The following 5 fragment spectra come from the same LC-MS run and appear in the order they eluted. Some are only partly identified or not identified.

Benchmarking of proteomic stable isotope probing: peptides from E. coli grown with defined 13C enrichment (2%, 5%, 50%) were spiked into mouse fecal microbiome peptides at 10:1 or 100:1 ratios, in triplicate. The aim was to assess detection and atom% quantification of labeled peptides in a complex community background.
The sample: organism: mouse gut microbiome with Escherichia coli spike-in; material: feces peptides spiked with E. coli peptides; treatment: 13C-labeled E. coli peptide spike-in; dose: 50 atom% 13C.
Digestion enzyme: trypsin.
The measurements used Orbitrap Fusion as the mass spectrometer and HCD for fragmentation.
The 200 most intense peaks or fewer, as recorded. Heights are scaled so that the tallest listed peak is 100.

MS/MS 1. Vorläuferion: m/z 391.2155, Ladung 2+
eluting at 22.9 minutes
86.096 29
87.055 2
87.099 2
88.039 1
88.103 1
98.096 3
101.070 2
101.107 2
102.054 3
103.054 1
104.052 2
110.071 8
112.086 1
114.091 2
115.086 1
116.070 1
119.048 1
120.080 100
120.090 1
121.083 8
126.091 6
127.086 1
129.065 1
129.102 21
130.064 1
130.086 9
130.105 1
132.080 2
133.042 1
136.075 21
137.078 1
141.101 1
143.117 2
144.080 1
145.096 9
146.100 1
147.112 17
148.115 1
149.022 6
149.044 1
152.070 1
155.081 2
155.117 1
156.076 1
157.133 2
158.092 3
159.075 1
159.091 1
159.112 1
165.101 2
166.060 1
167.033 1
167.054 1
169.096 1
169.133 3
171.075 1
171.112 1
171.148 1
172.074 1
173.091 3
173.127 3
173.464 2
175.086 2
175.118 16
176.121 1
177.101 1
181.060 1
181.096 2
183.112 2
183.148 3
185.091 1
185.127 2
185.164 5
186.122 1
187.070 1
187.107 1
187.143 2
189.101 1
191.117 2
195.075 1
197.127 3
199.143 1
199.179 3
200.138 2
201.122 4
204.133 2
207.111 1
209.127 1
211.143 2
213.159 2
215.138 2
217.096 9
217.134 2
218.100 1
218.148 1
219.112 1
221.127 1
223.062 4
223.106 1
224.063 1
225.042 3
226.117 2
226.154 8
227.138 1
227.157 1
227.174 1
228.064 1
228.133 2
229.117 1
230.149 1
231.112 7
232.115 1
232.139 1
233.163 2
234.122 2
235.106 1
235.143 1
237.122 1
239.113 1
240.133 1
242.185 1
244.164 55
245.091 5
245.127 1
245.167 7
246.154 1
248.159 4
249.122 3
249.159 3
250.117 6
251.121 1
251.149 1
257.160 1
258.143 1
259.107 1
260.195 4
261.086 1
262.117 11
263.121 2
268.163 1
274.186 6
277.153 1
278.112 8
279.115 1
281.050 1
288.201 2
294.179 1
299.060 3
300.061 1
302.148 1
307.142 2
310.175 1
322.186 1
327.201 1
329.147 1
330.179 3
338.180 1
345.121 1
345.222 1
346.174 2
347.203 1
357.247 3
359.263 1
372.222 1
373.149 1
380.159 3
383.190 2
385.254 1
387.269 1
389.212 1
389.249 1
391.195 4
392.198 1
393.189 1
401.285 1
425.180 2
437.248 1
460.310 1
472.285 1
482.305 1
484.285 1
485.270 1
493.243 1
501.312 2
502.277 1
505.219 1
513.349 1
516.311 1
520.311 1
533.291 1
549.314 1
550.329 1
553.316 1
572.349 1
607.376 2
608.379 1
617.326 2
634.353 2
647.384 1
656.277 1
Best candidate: FGGYLPK
Confidence: favoured, 75%
Competing matches: anything else - outside chance, 25%
Peaks accounted for: imm L/I (86.10) | imm L/I iso1 (87.10) | imm K (101.11) | imm F (120.08) | imm F iso1 (121.08) | y1-H2O (129.10) | y1-NH3 (130.09) | y1-H2O iso1 (130.11) | imm Y (136.08) | imm Y iso1 (137.08) | y1 (147.11) | y1 iso1 (148.12) | a2 (177.10) | internal LP-CO (183.15) | internal LP (211.14) | y2-H2O (226.15) | y2-NH3 (227.14) | y2-H2O iso1 (227.16) | a3 (234.12) | y2 (244.16) | y2 iso1 (245.17) | internal YL-CO (249.16) | b3 (262.12) | b3 iso1 (263.12) | internal YL (277.15) | internal GGY (278.11) | internal GGY iso1 (279.12) | y3 (357.25) | internal GGYL (391.20) | internal GGYL iso1 (392.20) | b4 (425.18) | y4 (520.31) | y6-NH3 (617.33) | y6 (634.35)

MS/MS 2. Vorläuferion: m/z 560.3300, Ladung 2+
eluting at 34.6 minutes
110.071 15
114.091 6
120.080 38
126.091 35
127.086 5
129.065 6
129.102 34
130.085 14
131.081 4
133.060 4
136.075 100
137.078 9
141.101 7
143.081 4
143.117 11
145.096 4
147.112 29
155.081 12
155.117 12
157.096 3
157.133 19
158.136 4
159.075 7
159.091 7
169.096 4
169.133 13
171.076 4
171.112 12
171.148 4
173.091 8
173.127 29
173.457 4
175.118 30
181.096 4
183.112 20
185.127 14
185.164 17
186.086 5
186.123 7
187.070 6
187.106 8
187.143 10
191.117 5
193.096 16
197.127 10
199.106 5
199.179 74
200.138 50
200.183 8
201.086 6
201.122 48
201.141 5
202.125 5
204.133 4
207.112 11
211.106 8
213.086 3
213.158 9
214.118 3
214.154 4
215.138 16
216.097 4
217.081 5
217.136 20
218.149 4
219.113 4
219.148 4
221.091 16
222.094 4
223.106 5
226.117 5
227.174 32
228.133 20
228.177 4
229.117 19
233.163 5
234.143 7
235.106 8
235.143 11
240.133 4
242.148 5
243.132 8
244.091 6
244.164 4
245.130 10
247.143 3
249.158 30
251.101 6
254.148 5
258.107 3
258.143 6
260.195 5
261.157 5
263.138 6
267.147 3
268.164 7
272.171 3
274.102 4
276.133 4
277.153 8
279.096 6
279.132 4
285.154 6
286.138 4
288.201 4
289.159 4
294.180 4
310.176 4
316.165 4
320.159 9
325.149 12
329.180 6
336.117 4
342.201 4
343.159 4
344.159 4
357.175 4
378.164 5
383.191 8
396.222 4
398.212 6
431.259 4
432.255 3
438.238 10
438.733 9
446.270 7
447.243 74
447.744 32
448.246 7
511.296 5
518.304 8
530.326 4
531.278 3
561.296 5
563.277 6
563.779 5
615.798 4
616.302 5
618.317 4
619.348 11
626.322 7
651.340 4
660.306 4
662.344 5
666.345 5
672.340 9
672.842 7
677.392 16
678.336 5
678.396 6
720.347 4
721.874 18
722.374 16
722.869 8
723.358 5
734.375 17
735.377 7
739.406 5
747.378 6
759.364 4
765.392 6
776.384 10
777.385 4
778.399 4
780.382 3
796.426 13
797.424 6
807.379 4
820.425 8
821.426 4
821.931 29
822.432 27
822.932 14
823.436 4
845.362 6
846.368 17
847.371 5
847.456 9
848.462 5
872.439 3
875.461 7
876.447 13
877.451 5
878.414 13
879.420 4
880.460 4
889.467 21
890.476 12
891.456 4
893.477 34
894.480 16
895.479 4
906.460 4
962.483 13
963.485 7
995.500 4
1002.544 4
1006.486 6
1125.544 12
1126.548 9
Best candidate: LLPGLDLNHK
Confidence: favoured, 70%
Competing matches: anything else - outside chance, 30%
Peaks accounted for: imm H (110.07) | y1-H2O (129.10) | y1-NH3 (130.09) | y1 (147.11) | a2 (199.18) | a2 iso1 (200.18) | b2 (227.17) | b2 iso1 (228.18) | internal LPG (268.16) | internal GLD (286.14) | internal LDL (342.20) | internal DLN (343.16) | internal PGLD (383.19) | y3 (398.21) | y8-H2O^2 (438.24) | y8-NH3^2 (438.73) | y8^2 (447.24) | y8^2 iso1 (447.74) | y8^2 iso2 (448.25) | y4 (511.30) | y5 (626.32) | y6 (739.41) | y7 (796.43) | y7 iso1 (797.42) | y8-H2O (875.46) | y8-NH3 (876.45) | y8-NH3 iso1 (877.45) | y8 (893.48) | y8 iso1 (894.48) | y8 iso2 (895.48)

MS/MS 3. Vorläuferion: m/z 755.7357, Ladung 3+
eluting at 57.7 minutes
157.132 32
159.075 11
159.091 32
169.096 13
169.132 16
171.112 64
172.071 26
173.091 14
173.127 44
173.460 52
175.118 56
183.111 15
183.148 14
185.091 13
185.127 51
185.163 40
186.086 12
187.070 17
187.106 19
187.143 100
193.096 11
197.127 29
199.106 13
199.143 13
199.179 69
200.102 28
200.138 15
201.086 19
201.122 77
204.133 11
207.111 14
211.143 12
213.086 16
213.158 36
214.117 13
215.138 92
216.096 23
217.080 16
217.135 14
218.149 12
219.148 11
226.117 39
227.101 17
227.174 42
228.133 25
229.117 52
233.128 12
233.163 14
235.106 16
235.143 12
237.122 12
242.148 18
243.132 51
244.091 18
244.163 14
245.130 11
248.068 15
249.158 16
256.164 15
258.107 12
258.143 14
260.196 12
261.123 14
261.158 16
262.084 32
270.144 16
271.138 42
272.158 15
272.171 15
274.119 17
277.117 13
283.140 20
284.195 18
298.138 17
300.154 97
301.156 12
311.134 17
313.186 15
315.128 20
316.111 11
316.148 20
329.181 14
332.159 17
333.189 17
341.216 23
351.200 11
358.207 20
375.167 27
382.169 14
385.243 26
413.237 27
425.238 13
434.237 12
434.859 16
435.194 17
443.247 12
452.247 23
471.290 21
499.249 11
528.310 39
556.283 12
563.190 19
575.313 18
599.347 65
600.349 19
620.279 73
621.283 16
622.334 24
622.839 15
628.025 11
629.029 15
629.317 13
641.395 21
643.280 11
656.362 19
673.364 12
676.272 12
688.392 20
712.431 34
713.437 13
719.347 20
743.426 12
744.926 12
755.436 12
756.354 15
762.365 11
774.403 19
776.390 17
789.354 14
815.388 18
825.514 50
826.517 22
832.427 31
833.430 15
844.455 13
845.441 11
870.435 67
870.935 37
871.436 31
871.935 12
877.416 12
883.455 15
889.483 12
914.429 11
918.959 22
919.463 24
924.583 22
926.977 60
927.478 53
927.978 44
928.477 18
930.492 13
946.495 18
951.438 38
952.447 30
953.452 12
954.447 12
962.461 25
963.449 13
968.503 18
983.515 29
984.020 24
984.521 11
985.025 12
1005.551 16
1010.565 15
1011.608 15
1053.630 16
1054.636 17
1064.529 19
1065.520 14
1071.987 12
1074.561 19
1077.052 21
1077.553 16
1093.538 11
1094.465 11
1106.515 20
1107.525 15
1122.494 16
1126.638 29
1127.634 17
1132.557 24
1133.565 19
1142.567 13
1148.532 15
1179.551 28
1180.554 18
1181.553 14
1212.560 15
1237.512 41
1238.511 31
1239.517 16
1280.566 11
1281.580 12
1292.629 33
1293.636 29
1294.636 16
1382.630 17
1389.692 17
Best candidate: LGEIIDNDRPDC(cam)ILLGPQVK
Confidence: probable, 90%
Competing matches: none close
Monoisotopic mass: 2264.1835 Da; Precursor error: +0.8 ppm; Intensity explained: 16%; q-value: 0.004
Peaks accounted for: b2 (171.11) | a3 (272.16) | b3 (300.15) | b3 iso1 (301.16) | a4 (385.24) | b4 (413.24) | y4 (471.29) | y5 (528.31) | y6 (641.40) | y15^2 (870.44) | y15^2 iso1 (870.94) | y15^2 iso2 (871.44) | y15^2 iso3 (871.94) | y16^2 (926.98) | y16^2 iso1 (927.48) | y16^2 iso2 (927.98) | y16^2 iso3 (928.48) | y17^2 (983.52) | y17^2 iso1 (984.02) | y17^2 iso2 (984.52) | y17^2 iso3 (985.03) | y9-NH3 (1010.57)

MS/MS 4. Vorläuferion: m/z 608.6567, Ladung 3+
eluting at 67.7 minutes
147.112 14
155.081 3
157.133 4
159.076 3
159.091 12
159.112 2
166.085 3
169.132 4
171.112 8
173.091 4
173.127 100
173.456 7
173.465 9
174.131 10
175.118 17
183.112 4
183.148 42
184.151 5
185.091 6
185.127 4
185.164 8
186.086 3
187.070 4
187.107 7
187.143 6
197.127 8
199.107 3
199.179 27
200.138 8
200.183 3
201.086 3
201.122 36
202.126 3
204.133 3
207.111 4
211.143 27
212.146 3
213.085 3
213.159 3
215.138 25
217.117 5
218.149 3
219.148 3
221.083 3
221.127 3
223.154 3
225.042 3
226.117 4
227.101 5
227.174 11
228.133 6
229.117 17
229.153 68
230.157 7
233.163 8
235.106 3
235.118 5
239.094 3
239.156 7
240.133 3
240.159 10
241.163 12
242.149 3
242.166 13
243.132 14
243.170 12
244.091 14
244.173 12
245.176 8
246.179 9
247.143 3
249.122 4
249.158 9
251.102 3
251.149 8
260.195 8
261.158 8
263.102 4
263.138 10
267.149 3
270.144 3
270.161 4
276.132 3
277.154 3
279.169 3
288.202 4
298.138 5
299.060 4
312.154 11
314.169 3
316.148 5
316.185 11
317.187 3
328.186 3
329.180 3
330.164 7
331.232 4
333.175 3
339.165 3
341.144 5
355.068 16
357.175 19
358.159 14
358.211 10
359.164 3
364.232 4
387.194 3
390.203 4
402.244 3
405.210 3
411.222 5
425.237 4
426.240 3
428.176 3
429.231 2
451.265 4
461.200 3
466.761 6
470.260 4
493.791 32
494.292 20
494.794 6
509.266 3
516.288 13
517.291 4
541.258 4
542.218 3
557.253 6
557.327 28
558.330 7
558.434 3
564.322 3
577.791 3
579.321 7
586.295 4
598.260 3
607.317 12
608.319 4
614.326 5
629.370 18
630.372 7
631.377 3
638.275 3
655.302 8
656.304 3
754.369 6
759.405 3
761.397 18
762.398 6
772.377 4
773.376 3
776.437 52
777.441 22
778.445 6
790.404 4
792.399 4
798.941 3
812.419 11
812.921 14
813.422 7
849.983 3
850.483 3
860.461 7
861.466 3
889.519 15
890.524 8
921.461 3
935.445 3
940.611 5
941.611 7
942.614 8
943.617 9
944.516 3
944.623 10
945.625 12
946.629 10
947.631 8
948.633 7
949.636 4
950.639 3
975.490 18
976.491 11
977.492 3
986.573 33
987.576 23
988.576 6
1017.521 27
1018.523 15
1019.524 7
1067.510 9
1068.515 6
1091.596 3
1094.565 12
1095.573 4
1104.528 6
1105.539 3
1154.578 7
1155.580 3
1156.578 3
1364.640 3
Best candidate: no confident match

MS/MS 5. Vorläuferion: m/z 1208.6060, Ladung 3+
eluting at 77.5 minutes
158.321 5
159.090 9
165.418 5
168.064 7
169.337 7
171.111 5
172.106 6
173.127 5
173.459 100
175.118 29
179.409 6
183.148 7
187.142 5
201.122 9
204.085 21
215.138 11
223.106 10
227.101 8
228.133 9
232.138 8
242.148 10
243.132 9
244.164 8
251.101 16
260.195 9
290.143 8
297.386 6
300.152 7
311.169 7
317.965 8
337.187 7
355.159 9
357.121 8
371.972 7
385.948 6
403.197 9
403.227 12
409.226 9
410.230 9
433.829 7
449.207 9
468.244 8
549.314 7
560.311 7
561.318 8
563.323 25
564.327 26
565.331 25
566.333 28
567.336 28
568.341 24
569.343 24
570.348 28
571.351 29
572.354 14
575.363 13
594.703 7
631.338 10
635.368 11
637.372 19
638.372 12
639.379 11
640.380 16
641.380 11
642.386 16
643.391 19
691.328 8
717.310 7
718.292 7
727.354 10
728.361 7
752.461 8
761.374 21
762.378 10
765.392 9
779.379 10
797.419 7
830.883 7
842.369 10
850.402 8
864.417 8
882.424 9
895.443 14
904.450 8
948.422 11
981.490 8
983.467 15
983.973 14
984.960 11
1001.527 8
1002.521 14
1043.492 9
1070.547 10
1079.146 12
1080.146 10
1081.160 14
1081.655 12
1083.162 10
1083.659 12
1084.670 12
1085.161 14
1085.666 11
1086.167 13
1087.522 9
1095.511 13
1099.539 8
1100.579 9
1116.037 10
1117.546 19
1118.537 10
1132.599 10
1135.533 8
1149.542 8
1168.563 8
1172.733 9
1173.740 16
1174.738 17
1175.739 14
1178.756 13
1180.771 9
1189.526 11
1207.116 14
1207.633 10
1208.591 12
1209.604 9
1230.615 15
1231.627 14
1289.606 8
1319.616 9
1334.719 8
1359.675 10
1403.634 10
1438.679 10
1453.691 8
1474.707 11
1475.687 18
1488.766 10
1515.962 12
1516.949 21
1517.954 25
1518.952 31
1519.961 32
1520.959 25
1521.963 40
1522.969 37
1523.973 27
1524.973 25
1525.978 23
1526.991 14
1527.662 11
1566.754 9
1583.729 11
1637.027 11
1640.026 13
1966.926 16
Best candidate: unassigned